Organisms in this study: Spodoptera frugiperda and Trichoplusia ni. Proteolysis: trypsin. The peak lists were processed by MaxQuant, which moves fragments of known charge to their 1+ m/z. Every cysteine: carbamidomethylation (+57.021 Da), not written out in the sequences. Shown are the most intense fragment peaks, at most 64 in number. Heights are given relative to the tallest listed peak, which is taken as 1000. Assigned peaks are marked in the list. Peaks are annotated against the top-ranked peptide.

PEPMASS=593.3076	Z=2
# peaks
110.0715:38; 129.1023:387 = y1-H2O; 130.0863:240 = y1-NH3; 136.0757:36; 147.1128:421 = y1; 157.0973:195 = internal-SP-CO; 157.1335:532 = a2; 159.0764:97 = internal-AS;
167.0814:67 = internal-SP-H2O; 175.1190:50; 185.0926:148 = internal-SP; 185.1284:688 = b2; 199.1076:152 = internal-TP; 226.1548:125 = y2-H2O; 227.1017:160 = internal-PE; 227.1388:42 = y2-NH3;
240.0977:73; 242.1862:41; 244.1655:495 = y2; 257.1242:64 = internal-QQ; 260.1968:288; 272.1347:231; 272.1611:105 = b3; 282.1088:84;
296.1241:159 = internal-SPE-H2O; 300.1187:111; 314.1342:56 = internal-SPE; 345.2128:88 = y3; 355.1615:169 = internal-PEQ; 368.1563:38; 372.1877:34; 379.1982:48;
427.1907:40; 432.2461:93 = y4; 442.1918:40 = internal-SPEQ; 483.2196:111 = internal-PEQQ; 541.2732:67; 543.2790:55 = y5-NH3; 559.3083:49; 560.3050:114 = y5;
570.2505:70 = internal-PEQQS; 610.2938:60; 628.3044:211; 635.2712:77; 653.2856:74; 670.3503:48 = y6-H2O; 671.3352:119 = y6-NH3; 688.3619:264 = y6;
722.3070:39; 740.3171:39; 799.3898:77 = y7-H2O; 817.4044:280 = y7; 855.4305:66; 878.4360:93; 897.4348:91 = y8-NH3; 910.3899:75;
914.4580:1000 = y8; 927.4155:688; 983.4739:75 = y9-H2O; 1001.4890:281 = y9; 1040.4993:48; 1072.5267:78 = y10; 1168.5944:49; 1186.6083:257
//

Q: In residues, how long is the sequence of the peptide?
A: It contains 11 residues.

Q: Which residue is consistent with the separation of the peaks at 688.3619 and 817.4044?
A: The spacing comes out at 129.0425. That corresponds to glutamate (E), residue mass 129.0426.

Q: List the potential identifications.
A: LASPEQQSTPK
Conf.: 0.99

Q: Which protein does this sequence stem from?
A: Uncharacterized protein LOC118266868 (LOC118266868, A0A9R0EI77, Spodoptera frugiperda), residues 261 to 271.

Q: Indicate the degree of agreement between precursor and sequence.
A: m/z (calc) = 593.3091; error = -2.6 ppm.